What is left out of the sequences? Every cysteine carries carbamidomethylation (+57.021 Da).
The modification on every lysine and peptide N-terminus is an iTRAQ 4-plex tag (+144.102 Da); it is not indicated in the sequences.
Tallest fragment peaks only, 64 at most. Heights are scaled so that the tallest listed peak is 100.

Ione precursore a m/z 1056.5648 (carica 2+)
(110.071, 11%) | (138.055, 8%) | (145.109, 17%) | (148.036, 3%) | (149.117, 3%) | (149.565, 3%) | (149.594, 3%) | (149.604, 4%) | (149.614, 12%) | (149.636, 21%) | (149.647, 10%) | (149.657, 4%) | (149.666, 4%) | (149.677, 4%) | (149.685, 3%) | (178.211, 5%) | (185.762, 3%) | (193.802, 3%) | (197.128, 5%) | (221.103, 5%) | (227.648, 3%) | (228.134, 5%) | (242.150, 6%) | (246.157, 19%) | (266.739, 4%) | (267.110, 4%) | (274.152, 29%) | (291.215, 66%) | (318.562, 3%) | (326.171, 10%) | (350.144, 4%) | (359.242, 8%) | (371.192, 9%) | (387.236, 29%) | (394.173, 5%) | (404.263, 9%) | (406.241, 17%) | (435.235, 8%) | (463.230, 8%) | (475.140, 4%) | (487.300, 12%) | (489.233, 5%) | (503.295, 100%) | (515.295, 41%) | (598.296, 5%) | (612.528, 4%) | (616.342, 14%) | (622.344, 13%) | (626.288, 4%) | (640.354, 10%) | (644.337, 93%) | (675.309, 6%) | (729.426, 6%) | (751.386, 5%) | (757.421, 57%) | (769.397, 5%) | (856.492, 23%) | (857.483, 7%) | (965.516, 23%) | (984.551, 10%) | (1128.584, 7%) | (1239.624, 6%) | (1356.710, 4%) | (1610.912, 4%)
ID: ELQELVQYPVEHPDK (near certain, 99%)
PTMs: only the fixed ones | Formula: C90[13C]6H150N22[15N]2O29 | Calculated monoisotopic mass: 2111.1143 Da | Share of listed intensity explained: 81% | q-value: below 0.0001 | Taxon: Mus musculus | Measured neutral mass: 2111.115 Da | Order not fixed by the main ion series: P9-V10
Identified fragments:
- 503.295: y3
- 644.337: b4
- 291.215: y1
- 757.421: b5
- 515.295: b3
- 274.152: b1
- 387.236: b2
- 965.516: y7
- 856.492: b6
- 246.157: a1
- 406.241: y2
- 145.109: whole tag
- 616.342: a4
- 622.344: y4-H2O
- 487.300: a3
- 110.071: imm(H)
- 640.354: y4
- 984.551: b7
- 326.171: int(PVE)
- 371.192: int(LQE)
- 463.230: int(PVEH)
- 359.242: a2
- 1128.584: y8
- 729.426: a5
- 675.309: int(PVEHPD)
- 1239.624: y9-NH3
- 242.150: int(LQ)
- 769.397: y5
- 228.134: int(VQ)
- 751.386: y5-H2O
- 197.128: int(PV)
- 489.233: int(YPVE)
- 350.144: int(HPD)
- 267.110: int(EH)

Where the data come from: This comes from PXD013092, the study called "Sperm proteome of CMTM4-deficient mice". Taxonomy: Mus musculus. Proteins were digested with trypsin. The data come from Q Exactive.